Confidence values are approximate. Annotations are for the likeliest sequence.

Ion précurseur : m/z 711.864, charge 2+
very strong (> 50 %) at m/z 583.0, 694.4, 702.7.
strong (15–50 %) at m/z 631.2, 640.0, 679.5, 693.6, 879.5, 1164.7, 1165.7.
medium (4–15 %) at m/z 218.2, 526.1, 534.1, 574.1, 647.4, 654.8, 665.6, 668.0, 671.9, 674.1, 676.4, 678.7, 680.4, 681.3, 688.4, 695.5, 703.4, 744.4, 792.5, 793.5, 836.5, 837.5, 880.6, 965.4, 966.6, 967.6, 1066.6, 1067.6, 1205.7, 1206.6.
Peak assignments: 218.2: y2, 583.0: y11²⁺, 631.2: b7 or y12-H2O²⁺, 640.0: y12²⁺, 679.5: y6, 680.4: y6 iso1, 702.7: precursor-H2O²⁺, 744.4: b8, 792.5: y7, 879.5: y8, 880.6: y8 iso1, 966.6: y9, 1067.6: y10, 1164.7: y11, 1165.7: y11 iso1, 1205.7: b12
Sequence: GSNPTSSLYQAVAK [0.99]
Molecular formula: C61H99N17O22 | Bond coverage: 8 of 13 | Protein: Ubiquinol-cytochrome c reductase core protein 2 (UQCRC2, A0A8I3MKE8) | Organism: Canis lupus | Measured neutral mass: 1421.713 Da | Stretches of unproven order: G1-S2, Y9-V12, A13-K14

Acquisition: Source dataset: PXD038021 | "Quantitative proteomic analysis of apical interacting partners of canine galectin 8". Organism: Canis lupus familiaris. Recorded for this sample: treatment: GST-galectin 8 pull-down; extract: apical biotinylation and two-step affinity purification. Proteolysis: trypsin. Instrument: LTQ Orbitrap Elite, CID. Fragment m/z values are accurate only to about 0.5.